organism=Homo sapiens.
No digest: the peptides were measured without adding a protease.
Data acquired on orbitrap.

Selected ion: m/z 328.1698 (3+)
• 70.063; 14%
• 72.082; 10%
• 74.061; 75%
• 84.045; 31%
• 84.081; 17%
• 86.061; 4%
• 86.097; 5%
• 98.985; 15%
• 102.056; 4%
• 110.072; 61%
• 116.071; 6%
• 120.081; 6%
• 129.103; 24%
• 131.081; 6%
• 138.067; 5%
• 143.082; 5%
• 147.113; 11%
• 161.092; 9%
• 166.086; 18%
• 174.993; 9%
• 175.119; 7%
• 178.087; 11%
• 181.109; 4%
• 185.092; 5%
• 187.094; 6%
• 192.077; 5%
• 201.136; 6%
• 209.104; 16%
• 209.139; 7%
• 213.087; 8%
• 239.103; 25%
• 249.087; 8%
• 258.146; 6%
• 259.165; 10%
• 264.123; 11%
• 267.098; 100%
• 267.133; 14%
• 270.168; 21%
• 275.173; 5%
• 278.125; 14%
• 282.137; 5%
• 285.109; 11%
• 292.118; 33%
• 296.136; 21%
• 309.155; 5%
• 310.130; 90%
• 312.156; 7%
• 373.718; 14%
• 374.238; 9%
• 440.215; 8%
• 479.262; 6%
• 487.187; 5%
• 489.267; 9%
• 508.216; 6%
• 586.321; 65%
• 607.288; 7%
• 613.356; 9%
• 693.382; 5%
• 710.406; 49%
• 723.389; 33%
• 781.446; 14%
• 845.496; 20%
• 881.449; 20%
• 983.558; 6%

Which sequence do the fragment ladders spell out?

A precursor at m/z 328.1698 with charge 3+ means a neutral mass of 981.488 Da.

The y ions, taken from the C-terminus, build up from water plus a proton (19.018):
y1 147.113: +128.095 = K
y2 275.173: +128.060 = Q
y3 374.238: +99.065 = V
y4 489.267: +115.029 = D
y5 586.321: +97.054 = P
y6 723.389: +137.068 = H
y8 881.449: +158.060 = tentatively A + S, or G + T, order unknown
Taking the last y ion from MH+ leaves 101.05 = T

Sequence with mass gaps: T[158.060 Da]HPDVQK.

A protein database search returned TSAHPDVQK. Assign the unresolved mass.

SA accounts for the 158.060 gap (calc. 158.069).
The peptide's calculated mass is 981.488 Da.

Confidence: confident
Peak annotations: 70.063: imm P, 72.082: imm V, 74.061: y1^2, 84.045: imm Q-NH3, 84.081: imm K-NH3, 110.072: imm H, 129.103: y1-H2O, 147.113: y1, 161.092: a2, 258.146: y2-NH3, 275.173: y2, 278.125: internal SAH-H2O, 296.136: internal SAH, 312.156: internal PDV, 374.238: y3, 440.215: internal PDVQ, 489.267: y4, 586.321: y5, 723.389: y6, 881.449: y8